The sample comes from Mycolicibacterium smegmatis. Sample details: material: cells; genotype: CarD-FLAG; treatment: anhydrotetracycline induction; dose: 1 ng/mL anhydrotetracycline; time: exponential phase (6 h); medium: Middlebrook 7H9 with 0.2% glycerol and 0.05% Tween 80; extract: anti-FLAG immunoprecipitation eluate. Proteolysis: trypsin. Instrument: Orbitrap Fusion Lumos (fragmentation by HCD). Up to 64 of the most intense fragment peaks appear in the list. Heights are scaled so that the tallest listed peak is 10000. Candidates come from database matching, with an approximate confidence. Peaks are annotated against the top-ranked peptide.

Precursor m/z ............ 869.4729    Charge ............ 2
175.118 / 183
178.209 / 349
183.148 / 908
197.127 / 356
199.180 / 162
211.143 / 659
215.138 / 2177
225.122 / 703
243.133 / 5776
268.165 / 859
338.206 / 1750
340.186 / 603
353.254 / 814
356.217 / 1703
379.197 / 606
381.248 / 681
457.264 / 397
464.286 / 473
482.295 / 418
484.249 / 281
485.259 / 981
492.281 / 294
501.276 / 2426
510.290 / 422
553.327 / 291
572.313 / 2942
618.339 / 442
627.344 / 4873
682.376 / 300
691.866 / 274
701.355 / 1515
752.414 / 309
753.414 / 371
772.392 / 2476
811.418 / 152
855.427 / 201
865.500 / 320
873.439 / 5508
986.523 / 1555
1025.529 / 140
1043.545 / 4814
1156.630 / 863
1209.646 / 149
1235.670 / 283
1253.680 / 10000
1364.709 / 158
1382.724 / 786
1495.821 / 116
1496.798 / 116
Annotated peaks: 175.118 is y1 | 501.276 is y5 | 572.313 is y6 | 701.355 is y7 | 772.392 is y8 | 873.439 is y9 | 986.523 is y10 | 1043.545 is y11 | 1156.630 is y12 | 1253.680 is y13 | 627.344 is y13++ | 1382.724 is y14 | 691.866 is y14++ | 243.133 is b2 | 356.217 is b3 | 485.259 is b4 | 752.414 is b7 | 865.500 is b8 | 484.249 is y5-NH3 | 855.427 is y9-H2O | 1025.529 is y11-H2O | 1235.670 is y13-H2O | 618.339 is y13-H2O++ | 1364.709 is y14-H2O | 225.122 is b2-H2O | 338.206 is b3-H2O | 215.138 is a2 | 457.264 is a4 | 183.148 is internal PL-CO | 211.143 is internal PL | 268.165 is internal PLG | 340.186 is internal LEP | 381.248 is internal PLGL | 482.295 is internal PLGLT
Leading candidate: ELLEPLGLTAEAPAGTR
Reliability: high
Mods: none | Bond coverage: 12 of 16 | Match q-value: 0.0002 | Neutral mass: 1736.931 Da